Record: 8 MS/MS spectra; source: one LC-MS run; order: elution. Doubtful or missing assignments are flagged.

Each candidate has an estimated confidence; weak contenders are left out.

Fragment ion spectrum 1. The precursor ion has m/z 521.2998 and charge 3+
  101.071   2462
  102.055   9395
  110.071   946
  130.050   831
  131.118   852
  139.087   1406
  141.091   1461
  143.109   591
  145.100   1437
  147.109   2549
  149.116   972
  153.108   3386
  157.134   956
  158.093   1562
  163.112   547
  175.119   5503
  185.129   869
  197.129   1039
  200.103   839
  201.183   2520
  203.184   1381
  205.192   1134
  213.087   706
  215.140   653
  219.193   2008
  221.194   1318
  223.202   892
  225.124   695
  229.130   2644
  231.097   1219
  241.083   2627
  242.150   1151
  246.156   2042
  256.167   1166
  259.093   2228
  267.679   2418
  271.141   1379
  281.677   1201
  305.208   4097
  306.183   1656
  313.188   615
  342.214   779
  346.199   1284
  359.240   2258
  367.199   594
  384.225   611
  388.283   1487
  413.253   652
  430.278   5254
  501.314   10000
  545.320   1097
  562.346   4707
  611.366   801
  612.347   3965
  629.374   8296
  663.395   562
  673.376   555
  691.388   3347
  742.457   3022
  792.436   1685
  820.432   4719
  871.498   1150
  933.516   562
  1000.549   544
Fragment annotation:
101.071 → imm Q
102.055 → imm E
157.134 → int(AL-CO)
158.093 → y1-NH3
175.119 → y1
185.129 → int(AL)
200.103 → int(QA)
229.130 → y2-NH3
231.097 → int(EE-CO)
241.083 → int(EE-H2O)
242.150 → int(LQ)
246.156 → y2
256.167 → int(AAL)
259.093 → int(EE)
271.141 → int(QAA)
281.677 → b2++
313.188 → int(LQA)
342.214 → y3-NH3
346.199 → b3++
359.240 → y3
384.225 → int(LQAA)
413.253 → y4-NH3
430.278 → y4
501.314 → y5
545.320 → b2-NH3
562.346 → b2
612.347 → y6-NH3
629.374 → y6
663.395 → a3
673.376 → b3-H2O
691.388 → b3
742.457 → y7
792.436 → a4
820.432 → b4
871.498 → y8
933.516 → b5
1000.549 → y9
Match: K(+304.21)EEELQAALAR
Est. probability: 55%
Other possibilities: (+304.21)-KEEELQAALAR [40%]
Too few site-determining ions to place the modification firmly.

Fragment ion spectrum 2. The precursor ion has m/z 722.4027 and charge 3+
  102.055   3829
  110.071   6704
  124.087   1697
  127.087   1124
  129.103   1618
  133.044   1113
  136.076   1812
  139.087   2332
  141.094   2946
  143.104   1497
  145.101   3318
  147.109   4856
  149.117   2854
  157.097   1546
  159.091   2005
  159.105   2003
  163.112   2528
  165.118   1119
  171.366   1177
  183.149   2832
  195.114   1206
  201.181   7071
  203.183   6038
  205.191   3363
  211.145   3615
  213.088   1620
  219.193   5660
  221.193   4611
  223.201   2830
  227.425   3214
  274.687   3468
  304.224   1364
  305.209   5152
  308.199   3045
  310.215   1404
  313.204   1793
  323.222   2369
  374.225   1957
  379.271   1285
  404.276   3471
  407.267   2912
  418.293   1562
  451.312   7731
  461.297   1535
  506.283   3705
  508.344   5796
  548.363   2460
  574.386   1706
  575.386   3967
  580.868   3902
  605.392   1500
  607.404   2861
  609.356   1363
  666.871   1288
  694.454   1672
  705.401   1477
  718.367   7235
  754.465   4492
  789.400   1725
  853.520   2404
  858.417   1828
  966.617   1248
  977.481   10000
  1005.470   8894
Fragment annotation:
102.055 → imm E
305.209 → whole tag
451.312 → y1
508.344 → y2
580.868 → y8++
607.404 → y3
718.367 → b4
754.465 → y4
789.400 → b5
858.417 → b6-H2O
966.617 → y6
977.481 → a7
1005.470 → b7
Match: (+304.21)-GSPD(+57.02)ASEPPLVFVGK(+304.21)
Est. probability: 35%
Other possibilities: something unlisted [65%]

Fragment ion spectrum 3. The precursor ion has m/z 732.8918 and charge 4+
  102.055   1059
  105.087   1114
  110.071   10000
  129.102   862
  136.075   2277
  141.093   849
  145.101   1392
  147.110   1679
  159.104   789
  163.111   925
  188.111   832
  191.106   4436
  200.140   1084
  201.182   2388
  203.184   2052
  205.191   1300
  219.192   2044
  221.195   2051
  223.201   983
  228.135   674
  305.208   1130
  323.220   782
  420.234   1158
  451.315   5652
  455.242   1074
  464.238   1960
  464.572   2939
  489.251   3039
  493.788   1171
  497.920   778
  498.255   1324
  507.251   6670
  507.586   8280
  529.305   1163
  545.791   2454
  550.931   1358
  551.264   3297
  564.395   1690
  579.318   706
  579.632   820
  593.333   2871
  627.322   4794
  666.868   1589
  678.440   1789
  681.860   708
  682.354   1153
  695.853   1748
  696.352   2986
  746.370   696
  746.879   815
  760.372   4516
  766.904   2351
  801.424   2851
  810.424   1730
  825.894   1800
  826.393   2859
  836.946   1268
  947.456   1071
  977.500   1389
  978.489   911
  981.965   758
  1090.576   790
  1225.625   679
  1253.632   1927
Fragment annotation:
102.055 → imm E
110.071 → imm H
136.075 → imm Y
200.140 → int(IN-CO)
228.135 → int(IN)
451.315 → y1
464.238 → b9+++
464.572 → b9+++ isotope
489.251 → b6++
507.251 → b10+++
507.586 → b10+++ isotope
545.791 → b7++
550.931 → b11+++
551.264 → b11+++ isotope
564.395 → y2
627.322 → b8++
678.440 → y3
695.853 → b9++
696.352 → b9++ isotope
760.372 → b10++
825.894 → b11++
826.393 → b11++ isotope
977.500 → b6
981.965 → b14-NH3++
1090.576 → b7
1253.632 → b8
Match: (+304.21)-TREGNDLYHEMIESGVINLK(+304.21) with an M+2 precursor
Est. probability: 90%
Other possibilities: none close
Matched intensity: 60% | Source protein: ATP synthase subunit beta (ATP5F1B, A0A8C2SEU8) | Residues the ladder does not order: T1-D6, I12-I17

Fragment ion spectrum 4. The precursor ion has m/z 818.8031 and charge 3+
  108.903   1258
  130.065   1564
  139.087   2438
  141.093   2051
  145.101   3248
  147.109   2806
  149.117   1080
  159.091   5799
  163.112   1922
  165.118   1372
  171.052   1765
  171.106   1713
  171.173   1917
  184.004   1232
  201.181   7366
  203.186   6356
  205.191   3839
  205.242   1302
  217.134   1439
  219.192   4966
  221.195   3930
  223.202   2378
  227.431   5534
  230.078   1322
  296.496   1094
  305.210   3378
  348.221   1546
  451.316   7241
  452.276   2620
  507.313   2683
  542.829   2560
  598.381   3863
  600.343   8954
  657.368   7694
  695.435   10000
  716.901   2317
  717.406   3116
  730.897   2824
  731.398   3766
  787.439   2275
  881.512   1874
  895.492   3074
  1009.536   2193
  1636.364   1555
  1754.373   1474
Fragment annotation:
159.091 → imm W
305.210 → whole tag
348.221 → y3++
451.316 → y1
452.276 → b1
507.313 → b3++
542.829 → b4++
598.381 → y2
600.343 → b5++
657.368 → b6++
695.435 → y3
730.897 → b7++
731.398 → b7++ isotope
787.439 → b8++
881.512 → y4
Match: (+304.21)-FK(+304.21)EAN(+0.98)NFLWPFK(+304.21)
Est. probability: 95%
Other possibilities: none close
Matched intensity: 46% | Residues the ladder does not order: K2-E3

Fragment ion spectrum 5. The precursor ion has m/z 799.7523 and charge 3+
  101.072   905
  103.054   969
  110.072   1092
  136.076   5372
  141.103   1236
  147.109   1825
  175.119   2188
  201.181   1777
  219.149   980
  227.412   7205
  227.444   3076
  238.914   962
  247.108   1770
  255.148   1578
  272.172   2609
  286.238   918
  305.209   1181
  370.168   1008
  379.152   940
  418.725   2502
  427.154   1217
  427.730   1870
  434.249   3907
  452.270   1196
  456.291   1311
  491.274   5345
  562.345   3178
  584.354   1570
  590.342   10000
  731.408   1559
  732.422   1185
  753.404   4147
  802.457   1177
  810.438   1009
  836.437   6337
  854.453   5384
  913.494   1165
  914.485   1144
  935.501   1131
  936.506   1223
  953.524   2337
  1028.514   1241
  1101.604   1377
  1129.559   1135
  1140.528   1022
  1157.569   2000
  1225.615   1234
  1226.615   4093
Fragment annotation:
101.072 → imm Q
136.076 → imm Y
175.119 → y1
255.148 → y2-NH3
272.172 → y2
305.209 → whole tag
434.249 → b1
456.291 → y4
491.274 → b2
562.345 → a3
584.354 → y5
590.342 → b3
731.408 → y6
753.404 → b4
802.457 → y7
836.437 → b5-H2O
854.453 → b5
913.494 → y8-H2O
914.485 → y8-NH3
935.501 → b6-H2O
936.506 → b6-H2O isotope
953.524 → b6
1028.514 → y9
1129.559 → y10
1226.615 → y11
Match: (+304.21)-EGVYTVFAPTN(-17.03)EAFQALPR
Est. probability: 70%
Other possibilities: something unlisted [30%]

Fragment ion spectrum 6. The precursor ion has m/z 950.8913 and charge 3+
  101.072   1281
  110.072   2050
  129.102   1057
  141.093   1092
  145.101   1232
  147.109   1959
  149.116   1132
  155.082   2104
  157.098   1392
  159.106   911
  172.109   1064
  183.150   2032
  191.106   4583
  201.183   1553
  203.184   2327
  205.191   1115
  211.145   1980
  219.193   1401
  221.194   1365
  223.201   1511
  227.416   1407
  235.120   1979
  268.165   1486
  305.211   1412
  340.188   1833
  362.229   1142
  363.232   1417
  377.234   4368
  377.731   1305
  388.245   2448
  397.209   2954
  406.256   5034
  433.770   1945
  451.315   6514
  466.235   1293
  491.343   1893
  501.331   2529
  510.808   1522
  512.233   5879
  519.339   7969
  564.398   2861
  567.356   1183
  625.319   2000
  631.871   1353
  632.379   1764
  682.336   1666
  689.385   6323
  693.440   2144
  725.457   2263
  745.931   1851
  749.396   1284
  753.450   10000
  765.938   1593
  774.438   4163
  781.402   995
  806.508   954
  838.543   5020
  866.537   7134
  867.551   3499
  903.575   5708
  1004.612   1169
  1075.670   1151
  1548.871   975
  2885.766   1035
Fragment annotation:
101.072 → imm Q
110.072 → imm H
155.082 → int(PG)
183.150 → int(LP-CO)
211.145 → int(LP)
235.120 → int(PH)
268.165 → int(LPG)
305.211 → whole tag
377.234 → b4++
406.256 → b1
433.770 → b5++
451.315 → y1
491.343 → a2
501.331 → b2-H2O
510.808 → b7++
512.233 → int(PGLED)
519.339 → b2
564.398 → y2
567.356 → b8++
625.319 → int(PGLEDL)
631.871 → b9++
632.379 → b9++ isotope
689.385 → b10++
693.440 → y3
725.457 → a4
745.931 → b11++
753.450 → b4
774.438 → b12++
838.543 → a5
866.537 → b5
903.575 → y5
1004.612 → y6
1075.670 → y7
Match: (+304.21)-TLPHLPGLEDLGVQATPLELK(+304.21) with an M+1 precursor
Est. probability: 98%
Other possibilities: none close
Matched intensity: 69% | Source protein: NADH dehydrogenase [ubiquinone] 1 alpha subcomplex subunit 9, mitochondrial (NDUFA9, A0A8C2QSR2) | Residues the ladder does not order: P3-H4, P6-G7, V13-Q14, P17-L18

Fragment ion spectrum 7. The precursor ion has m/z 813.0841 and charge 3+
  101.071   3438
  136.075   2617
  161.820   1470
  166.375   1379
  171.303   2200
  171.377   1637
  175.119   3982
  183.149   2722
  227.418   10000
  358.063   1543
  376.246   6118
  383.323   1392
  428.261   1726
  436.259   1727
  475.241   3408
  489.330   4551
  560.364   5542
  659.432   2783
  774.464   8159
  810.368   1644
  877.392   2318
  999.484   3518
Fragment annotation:
101.071 → imm Q
136.075 → imm Y
175.119 → y1
376.246 → b1
475.241 → y3
489.330 → b2
560.364 → b3
659.432 → b4
774.464 → b5
877.392 → y6
Match: (+304.21)-AIAVDPIQGN(+0.98)LYWTDWNR
Est. probability: 60%
Other possibilities: (+304.21)-AIAVDPIQ(+0.98)GNLYWTDWNR [20%]; (+304.21)-AIAVDPIQGNLYWTDWNR with an M+1 precursor [10%]
The 1 Da shift has two readings: isotope or deamidation.

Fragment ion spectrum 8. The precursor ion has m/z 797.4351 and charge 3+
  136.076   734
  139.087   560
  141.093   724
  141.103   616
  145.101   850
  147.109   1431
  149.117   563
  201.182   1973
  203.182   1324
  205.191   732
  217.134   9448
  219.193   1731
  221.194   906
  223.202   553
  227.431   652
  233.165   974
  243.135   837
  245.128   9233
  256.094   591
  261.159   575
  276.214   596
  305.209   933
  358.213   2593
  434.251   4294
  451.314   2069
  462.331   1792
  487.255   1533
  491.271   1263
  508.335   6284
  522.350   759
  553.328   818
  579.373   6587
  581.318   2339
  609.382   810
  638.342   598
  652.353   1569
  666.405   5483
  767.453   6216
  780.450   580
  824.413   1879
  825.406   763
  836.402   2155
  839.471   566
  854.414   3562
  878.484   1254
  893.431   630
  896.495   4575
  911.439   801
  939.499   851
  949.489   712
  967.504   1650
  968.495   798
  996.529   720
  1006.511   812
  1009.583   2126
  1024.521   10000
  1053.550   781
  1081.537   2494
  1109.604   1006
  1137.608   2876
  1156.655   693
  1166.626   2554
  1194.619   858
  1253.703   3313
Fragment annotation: no ion series assigned
Match: no reliable match

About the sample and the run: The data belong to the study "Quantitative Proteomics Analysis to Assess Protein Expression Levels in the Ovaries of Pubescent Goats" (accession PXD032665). The sample derives from Capra hircus. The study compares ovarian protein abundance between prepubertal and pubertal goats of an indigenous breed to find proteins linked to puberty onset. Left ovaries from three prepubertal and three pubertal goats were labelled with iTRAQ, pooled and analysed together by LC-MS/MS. Recorded for this sample: strain: Anhui white goat; material: ovary; itraq mix: prepubertal and pubertal ovaries. Protease: trypsin. The mass spectrometer was Q Exactive HF.